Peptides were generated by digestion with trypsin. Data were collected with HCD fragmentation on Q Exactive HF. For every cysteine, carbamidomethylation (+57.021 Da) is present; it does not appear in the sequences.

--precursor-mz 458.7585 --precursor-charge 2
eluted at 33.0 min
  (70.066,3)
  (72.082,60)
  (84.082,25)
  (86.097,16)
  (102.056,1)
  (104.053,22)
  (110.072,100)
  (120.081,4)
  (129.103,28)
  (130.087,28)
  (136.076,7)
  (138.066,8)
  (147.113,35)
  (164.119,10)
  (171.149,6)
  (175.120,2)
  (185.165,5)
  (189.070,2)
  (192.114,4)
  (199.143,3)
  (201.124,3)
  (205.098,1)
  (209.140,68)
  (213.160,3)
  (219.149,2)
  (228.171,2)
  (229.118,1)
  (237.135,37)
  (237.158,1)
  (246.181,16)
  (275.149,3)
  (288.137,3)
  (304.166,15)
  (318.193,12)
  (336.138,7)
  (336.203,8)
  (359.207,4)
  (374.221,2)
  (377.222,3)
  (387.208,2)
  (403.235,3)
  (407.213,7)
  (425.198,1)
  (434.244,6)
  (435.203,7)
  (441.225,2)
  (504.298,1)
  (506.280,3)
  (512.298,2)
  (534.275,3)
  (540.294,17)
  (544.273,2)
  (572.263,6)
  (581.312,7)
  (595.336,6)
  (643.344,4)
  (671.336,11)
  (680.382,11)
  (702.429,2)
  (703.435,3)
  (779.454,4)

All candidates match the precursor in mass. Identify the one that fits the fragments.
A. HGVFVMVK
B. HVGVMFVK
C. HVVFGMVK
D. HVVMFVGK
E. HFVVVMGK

Result: C, HVVFGMVK. Per candidate, the matched b and y ions number 7 for A, 6 for B, 11 for C, 6 for D and 3 for E.

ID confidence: 0.99
Peak annotations:
y1 147.113
y2 246.181
y3 377.222
y4 434.244
y5 581.312
y6 680.382
y7 779.454
b2 237.135
b3 336.203
b5 540.294
b6 671.336
y1-H2O 129.103
y1-NH3 130.087
y2-H2O 228.171
b3-H2O 318.193
a2 209.140
a5 512.298
a6 643.344
int(VV-CO) 171.149
int(GM) 189.070
int(VV) 199.143
int(FG) 205.098
int(GMV) 288.137
int(VFG) 304.166
int(FGM) 336.138
int(VVFG) 403.235
imm V 72.082
imm K-NH3 84.082
imm M 104.053
imm H 110.072
imm F 120.081